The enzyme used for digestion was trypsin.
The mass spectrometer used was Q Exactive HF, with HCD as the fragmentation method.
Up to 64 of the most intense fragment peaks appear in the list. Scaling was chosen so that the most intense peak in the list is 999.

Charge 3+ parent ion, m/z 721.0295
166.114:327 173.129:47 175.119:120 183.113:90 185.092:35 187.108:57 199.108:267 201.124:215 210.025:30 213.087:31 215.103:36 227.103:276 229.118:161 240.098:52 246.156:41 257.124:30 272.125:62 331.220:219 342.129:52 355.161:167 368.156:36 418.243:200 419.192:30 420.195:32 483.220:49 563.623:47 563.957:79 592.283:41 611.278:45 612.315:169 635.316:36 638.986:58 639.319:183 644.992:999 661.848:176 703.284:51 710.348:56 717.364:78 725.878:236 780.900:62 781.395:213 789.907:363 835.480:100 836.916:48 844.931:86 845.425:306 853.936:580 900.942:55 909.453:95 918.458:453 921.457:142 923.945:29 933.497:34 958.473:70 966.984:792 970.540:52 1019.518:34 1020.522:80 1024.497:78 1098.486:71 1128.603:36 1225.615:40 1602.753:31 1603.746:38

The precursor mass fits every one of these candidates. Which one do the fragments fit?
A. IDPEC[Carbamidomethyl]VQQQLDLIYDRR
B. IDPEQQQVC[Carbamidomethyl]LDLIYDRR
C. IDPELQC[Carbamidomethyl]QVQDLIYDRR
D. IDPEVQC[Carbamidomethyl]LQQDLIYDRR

Final answer: B, IDPEQQQVC[Carbamidomethyl]LDLIYDRR. b and y ions that find a matching peak: 11 for A, 15 for B, 10 for C and 10 for D.

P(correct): 0.99
Fragment annotation: y2^2 = 166.114, y1 = 175.119, int DP-CO = 185.092, int PE-CO = 199.108, a2 = 201.124, int DP = 213.087, int PE = 227.103, b2 = 229.118, int QQ = 257.124, y2 = 331.220, int DPE = 342.129, int PEQ = 355.161, y6^2 = 418.243, int PEQQ = 483.220, y4-NH3 = 592.283, int PEQQQ = 611.278, y9^2 = 612.315, y15^3 = 644.992, y10^2 = 661.848, int PEQQQV = 710.348, y11-NH3^2 = 717.364, y11^2 = 725.878, y12-H2O^2 = 780.900, y12-NH3^2 = 781.395, y12^2 = 789.907, y6 = 835.480, y13-H2O^2 = 844.931, y13-NH3^2 = 845.425, y13^2 = 853.936, y14-H2O^2 = 909.453, y14^2 = 918.458, y15-NH3^2 = 958.473, y15^2 = 966.984, y16^2 = 1024.497, b9 = 1098.486